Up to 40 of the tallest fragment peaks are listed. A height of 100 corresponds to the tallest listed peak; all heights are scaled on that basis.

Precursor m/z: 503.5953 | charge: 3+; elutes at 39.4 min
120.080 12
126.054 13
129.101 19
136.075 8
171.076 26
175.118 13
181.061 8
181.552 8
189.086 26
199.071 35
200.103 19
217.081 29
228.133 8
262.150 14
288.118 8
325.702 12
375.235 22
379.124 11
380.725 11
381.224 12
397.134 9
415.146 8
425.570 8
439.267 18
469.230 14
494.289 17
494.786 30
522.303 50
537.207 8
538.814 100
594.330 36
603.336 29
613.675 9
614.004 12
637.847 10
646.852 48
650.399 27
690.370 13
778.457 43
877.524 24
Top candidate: ESSEAQVQKFLSR
Match confidence: near certain
Modified residues: none | Mass error: +0.7 ppm | Cleavages seen: 11 of 12 | Protein match: Protein PRRC2C (PRRC2C, Q9Y520) | Precursor neutral mass: 1507.764 Da
Ion assignments:
y1: 175.118
y2: 262.150
y3: 375.235
y4: 522.303
y5: 650.399
y5 2+: 325.702
y6: 778.457
y7: 877.524
y7 2+: 439.267
y9 2+: 538.814
y10 2+: 603.336
y11 2+: 646.852
y12 2+: 690.370
b2: 217.081
y6-H2O 2+: 380.725
y8-H2O 2+: 494.289
y8-NH3 2+: 494.786
y10-H2O 2+: 594.330
y11-H2O 2+: 637.847
b2-H2O: 199.071
b4-H2O: 415.146
a2: 189.086
int AQ: 200.103
int QV: 228.133
int SEA: 288.118
immonium F: 120.080

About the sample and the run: Taxonomy: Homo sapiens. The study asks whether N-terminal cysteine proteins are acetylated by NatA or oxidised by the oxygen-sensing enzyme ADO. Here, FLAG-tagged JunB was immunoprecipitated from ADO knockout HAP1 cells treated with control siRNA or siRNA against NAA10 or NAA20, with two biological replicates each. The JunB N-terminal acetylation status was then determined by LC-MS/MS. Experimental condition: strain: HAP1; material: cells; genotype: ADO knockout, transfected with JUNB-FLAG plasmid; health: chronic myelogenous leukemia derived cell line; treatment: non-targeting control siRNA; dose: 25 nM siRNA; medium: IMDM; extract: JUNB-FLAG immunoprecipitation (Flag-Trap), Arg-C digest. Measured on Orbitrap Eclipse (HCD).